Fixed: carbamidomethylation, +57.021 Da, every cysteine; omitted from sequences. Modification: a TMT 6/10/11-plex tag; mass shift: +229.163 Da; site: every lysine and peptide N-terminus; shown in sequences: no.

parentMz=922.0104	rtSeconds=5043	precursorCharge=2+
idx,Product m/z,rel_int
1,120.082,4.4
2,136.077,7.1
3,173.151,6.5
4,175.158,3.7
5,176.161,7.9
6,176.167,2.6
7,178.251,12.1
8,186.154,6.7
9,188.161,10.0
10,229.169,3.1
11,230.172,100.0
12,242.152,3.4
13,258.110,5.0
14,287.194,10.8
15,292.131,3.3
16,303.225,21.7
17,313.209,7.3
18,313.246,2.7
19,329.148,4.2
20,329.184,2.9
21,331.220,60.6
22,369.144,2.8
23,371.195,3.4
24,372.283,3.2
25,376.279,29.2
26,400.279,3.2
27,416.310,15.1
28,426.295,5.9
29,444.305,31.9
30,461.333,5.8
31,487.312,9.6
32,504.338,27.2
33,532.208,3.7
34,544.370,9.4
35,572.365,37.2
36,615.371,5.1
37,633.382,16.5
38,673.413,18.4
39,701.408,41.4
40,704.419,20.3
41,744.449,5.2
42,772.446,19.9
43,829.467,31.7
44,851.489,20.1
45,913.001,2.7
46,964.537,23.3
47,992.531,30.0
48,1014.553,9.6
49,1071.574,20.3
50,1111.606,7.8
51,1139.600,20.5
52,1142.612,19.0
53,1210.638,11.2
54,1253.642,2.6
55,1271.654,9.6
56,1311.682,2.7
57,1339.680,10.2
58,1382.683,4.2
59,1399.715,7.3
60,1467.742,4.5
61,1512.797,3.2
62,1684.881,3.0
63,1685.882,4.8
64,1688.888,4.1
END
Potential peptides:
1) TIQEAGYFAEQK (0.99)
Elemental formula: C78[13C]8H133N17[15N]2O25
Calculated monoisotopic mass: 1841.9929 Da
Precursor error: +7.2 ppm
Protein match: non-specific serine/threonine protein kinase (Dhaf_3844, B8FS72)
Location: 359-370
Taxon: Desulfitobacterium hafniense
Assignments:
230.172,cleaved tag
331.220,b1
701.408,b4
572.365,b3
444.305,b2
829.467,b6
992.531,b7
376.279,y1
504.338,y2
964.537,a7
303.225,a1
1139.600,b8
704.419,y4
1071.574,y7
851.489,y5
772.446,b5
1142.612,y8
673.413,a4
633.382,y3
416.310,a2
1210.638,b9
1339.680,b10
487.312,y2-NH3
1014.553,y6
1271.654,y9
544.370,a3
1111.606,a8
1399.715,y10
136.077,immonium Y
426.295,b2-H2O
744.449,a5
615.371,y3-H2O
258.110,int. QE
1467.742,b11
120.082,immonium F
329.148,int. QEA
1382.683,y10-NH3
371.195,int. IQE
242.152,int. IQ
292.131,int. AGY
1512.797,y11
913.001,prec-H2O^2
1311.682,a10
1253.642,y9-H2O

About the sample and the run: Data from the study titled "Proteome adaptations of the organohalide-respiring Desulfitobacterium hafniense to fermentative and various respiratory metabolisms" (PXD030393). The sample analysed here came from Desulfitobacterium hafniense DCB-2. The protease used was trypsin. The fragmentation method was HCD, and the measurements were made on Orbitrap Fusion Lumos.